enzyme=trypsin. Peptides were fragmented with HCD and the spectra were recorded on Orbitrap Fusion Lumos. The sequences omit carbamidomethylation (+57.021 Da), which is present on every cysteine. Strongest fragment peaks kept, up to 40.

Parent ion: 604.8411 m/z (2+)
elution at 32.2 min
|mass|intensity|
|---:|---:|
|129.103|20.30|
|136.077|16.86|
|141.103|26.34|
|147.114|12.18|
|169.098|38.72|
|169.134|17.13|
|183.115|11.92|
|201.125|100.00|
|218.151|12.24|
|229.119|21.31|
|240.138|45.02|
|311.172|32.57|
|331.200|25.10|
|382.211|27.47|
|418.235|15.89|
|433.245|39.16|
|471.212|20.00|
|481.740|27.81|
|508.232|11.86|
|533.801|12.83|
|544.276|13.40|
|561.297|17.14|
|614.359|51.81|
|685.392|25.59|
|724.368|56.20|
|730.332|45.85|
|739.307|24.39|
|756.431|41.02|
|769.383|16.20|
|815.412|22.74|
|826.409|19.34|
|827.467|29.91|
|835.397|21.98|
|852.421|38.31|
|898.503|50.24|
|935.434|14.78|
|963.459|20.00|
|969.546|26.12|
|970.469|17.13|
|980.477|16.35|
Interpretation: AAPAAAAAPVSPSK
Estimated confidence: almost certain, 99%
PTMs: none
Error: +9.6 ppm
Explained intensity: 38%
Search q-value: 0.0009
Measured neutral mass: 1207.668 Da
Termini: one end was not made by the enzyme
Peak labels:
y1 +K 147.114
y3 +PS 331.200
y4 +S 418.235
y6 +PV 614.359
y7 +A 685.392
y8 +A 756.431
y9 +A 827.467
y10 +A 898.503
y11 +A 969.546
y12++ +P 533.801
b3 +AAP 240.138
b4 +A 311.172
b5 +A 382.211
y1-H2O 129.103